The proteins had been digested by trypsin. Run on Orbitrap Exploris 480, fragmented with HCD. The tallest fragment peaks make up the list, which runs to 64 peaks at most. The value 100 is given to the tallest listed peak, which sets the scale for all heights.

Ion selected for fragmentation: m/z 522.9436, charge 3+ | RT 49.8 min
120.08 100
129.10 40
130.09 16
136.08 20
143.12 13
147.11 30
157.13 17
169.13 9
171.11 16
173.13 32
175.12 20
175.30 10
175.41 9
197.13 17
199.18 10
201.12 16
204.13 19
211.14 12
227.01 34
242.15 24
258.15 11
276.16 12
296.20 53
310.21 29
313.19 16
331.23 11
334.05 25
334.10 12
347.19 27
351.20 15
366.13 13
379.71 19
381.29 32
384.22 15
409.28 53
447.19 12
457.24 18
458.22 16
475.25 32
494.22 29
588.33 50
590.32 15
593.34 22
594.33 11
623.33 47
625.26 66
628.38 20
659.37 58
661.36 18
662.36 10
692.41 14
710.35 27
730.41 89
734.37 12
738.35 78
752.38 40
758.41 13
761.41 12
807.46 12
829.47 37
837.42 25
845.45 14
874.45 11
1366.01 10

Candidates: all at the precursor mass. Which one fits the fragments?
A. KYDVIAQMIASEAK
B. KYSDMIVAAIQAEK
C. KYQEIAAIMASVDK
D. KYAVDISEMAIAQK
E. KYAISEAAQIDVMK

KYSDMIVAAIQAEK, choice B. Match counts for b and y ions: 3 for A, 12 for B, 2 for C, 2 for D and 1 for E.

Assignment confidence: 99%
Fragment assignments: 730.41 -> y7, 738.35 -> b6, 625.26 -> b5, 659.37 -> y6, 588.33 -> y5, 129.10 -> y1-H2O, 829.47 -> y8, 475.25 -> y4, 147.11 -> y1, 494.22 -> b4, 710.35 -> a6, 347.19 -> y3, 837.42 -> b7, 242.15 -> internal VAA, 136.08 -> immonium Y, 457.24 -> y4-H2O, 130.09 -> y1-NH3, 313.19 -> internal AIQ, 458.22 -> y4-NH3, 351.20 -> a3, 384.22 -> internal AAIQ, 366.13 -> internal YSD, 276.16 -> y2, 334.10 -> internal SDM, 447.19 -> internal SDMI, 258.15 -> y2-H2O